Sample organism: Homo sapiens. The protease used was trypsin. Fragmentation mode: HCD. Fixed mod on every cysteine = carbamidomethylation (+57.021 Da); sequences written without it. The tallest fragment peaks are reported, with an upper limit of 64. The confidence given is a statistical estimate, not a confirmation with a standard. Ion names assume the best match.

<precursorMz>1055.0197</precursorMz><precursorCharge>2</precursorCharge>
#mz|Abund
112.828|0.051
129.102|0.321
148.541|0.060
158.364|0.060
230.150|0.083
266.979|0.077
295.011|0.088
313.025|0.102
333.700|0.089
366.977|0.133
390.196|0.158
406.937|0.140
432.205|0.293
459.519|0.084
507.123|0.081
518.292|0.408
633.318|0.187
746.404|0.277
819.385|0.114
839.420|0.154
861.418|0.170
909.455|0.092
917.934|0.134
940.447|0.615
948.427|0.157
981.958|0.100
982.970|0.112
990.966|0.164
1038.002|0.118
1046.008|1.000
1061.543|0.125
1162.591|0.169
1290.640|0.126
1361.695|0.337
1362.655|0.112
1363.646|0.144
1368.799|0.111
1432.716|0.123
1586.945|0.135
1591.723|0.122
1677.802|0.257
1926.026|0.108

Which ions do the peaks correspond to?
y3 390.20, y4 518.29, y5 633.32, y6 746.40, y7 861.42, y9 1061.54, y10 1162.59, y11 1290.64, y12 1361.70, y13 1432.72, y16 1677.80, y16++ 839.42, y18++ 940.45, b2 230.15, b4 432.21, b9 819.39, b14 1363.65, b16 1591.72, b19++ 981.96, y1-H2O 129.10, parent-H2O++ 1046.01

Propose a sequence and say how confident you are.
TKSDSGTAAQTSLDIDKNEK
Estimated confidence: high

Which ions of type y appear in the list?
y3, y4, y5, y6, y7, y9, y10, y11, y12, y13, y16 and y18.

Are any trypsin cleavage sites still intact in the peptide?
2 missed: after K2 and K17.

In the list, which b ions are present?
b2, b4, b9, b14, b16 and b19.

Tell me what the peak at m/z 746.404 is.
You are looking at y6 at m/z 746.404, which corresponds to the last 6 residues (IDKNEK), charge 1+.